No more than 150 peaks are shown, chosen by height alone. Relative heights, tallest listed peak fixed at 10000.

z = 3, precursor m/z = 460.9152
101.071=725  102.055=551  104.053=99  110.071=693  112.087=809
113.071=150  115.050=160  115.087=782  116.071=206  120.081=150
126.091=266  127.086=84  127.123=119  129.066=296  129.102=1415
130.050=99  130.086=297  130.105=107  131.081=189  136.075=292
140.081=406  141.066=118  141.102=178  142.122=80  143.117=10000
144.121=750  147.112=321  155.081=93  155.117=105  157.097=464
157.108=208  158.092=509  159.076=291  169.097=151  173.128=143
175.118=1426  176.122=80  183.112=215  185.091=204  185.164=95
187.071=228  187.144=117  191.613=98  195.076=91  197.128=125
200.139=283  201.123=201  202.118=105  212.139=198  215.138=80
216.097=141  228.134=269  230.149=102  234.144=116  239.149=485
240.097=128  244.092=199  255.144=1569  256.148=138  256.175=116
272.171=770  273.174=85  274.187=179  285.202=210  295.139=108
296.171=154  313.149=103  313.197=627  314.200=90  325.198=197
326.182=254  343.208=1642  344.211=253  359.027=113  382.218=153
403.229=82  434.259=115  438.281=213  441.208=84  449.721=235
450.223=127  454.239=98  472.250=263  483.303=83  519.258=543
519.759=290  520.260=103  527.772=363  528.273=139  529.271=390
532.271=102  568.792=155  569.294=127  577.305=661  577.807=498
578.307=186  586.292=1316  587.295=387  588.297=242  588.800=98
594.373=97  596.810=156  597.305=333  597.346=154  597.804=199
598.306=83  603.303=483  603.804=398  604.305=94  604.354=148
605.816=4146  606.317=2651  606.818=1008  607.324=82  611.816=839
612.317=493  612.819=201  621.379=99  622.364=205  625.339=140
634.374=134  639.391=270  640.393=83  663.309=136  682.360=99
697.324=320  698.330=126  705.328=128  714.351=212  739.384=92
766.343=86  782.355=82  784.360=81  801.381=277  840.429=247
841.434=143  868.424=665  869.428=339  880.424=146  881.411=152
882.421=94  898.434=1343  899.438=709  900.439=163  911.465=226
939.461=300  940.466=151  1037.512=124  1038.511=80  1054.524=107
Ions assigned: y1 +R at 175.118, y2 +P at 272.171, y3 +A at 343.208, y4 +E at 472.250, y5 +G at 529.271, y6 +G at 586.292, y7 +Q at 714.351, y8 +S at 801.381, y9 +P at 898.434, y9^2+ at 449.721, y10^2+ +R at 527.772, y11^2+ +V at 577.305, y12^2+ +G at 605.816, b2 +[Carbamidomethyl]-LG at 228.134, b4 +VR at 483.303, y1-18 at 157.108, y1-17 at 158.092, y2-17 at 255.144, y3-18 at 325.198, y3-17 at 326.182, y4-18 at 454.239, y7-17 at 697.324, y8-17 at 784.360, y9-18 at 880.424, y9-17 at 881.411, y9-17^2+ at 441.208, y10-17 at 1037.512, y10-17^2+ at 519.258, y11-17^2+ at 568.792, y12-18^2+ at 596.810, y12-17^2+ at 597.305, a1 at 143.117, a2 at 200.139, GG internal at 115.050, GV-28 internal at 129.102, AP-28 internal at 141.102, GV internal at 157.097, GE-28 internal at 159.076, AP internal at 169.097, PS internal at 185.091, GE internal at 187.071, SQ internal at 216.097, GGE internal at 244.092, VR internal at 256.175, PSQ-18 internal at 295.139, PSQ internal at 313.149, GVR internal at 313.197, imm Q at 101.071, imm E at 102.055, imm R-17 at 112.087, GV-28 internal isotope at 130.105, a1 isotope at 144.121, y1 isotope at 176.122, y2-17 isotope at 256.148, y2 isotope at 273.174, GVR internal isotope at 314.200, y3 isotope at 344.211, y9^2+ isotope at 450.223, y10-17^2+ isotope at 519.759, y10-17^2+ 2nd isotope at 520.260, y10^2+ isotope at 528.273, y11-17^2+ isotope at 569.294, y11^2+ isotope at 577.807, y11^2+ 2nd isotope at 578.307, y6 isotope at 587.295, y6 2nd isotope at 588.297, y12-17^2+ isotope at 597.804, y12-17^2+ 2nd isotope at 598.306, y12^2+ isotope at 606.317, y12^2+ 2nd isotope at 606.818, y12^2+ 3rd isotope at 607.324, y7-17 isotope at 698.330, y9-17 isotope at 882.421, y9 isotope at 899.438, y9 2nd isotope at 900.439, y10-17 isotope at 1038.511
Likeliest peptide: [Carbamidomethyl]-LGVRPSQGGEAPR, 0.90
Modifications: carbamidomethylation on the N-terminus
Theoretical neutral mass: 1379.7270 Da
Precursor error: -2.3 ppm
Cleavages seen: 12 of 12
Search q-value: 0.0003
Protein match: Fibronectin (Fn1, P04937)
Species: Rattus norvegicus
Precursor neutral mass: 1379.724 Da

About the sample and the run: The sample comes from Rattus norvegicus. Sample details: method: nanoLC-MS/MS, data-dependent acquisition, label-free. The digest was prepared with trypsin.